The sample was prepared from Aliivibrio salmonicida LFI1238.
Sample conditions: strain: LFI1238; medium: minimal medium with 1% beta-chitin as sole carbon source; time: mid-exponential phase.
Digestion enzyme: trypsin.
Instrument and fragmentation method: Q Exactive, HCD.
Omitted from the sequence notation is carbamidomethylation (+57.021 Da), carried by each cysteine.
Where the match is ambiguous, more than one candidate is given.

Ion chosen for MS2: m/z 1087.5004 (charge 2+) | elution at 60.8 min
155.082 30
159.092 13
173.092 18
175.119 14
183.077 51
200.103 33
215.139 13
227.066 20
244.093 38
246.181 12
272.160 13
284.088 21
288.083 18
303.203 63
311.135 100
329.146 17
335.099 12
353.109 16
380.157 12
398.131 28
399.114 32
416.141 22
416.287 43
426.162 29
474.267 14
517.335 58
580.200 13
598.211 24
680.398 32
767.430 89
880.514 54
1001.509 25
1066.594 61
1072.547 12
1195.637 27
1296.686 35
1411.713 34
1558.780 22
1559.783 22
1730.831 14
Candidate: EAQDGDFDTEWLSYTLGVK
Conf.: confident
Not ruled out: none in contention
Molecular formula: C97H140N22O35
Monoisotopic mass: 2172.9851 Da
Backbone bonds with an ion: 14 of 18
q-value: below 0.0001
Protein: Gamma-glutamyl phosphate reductase (proA, B6EIF2)
Protein positions: 299-317
Observed mass: 2172.986 Da
Stretches of unproven order: E1-Q3, G5-D6, V18-K19
Peaks accounted for: y2 246.181 | y3 303.203 | y4 416.287 | y5 517.335 | y6 680.398 | y7 767.430 | y8 880.514 | y9 1066.594 | y10 1195.637 | y11 1296.686 | y12 1411.713 | y13 1558.780 | y15 1730.831 | b3 329.146 | b2-H2O 183.077 | b3-H2O 311.135 | b4-H2O 426.162 | b6-H2O 598.211 | a2 173.092 | AQ internal 200.103 | TL internal 215.139 | QD internal 244.093 | TLG internal 272.160 | DGD internal 288.083 | QDGD internal 416.141 | immonium W 159.092 | y13 13C 1559.783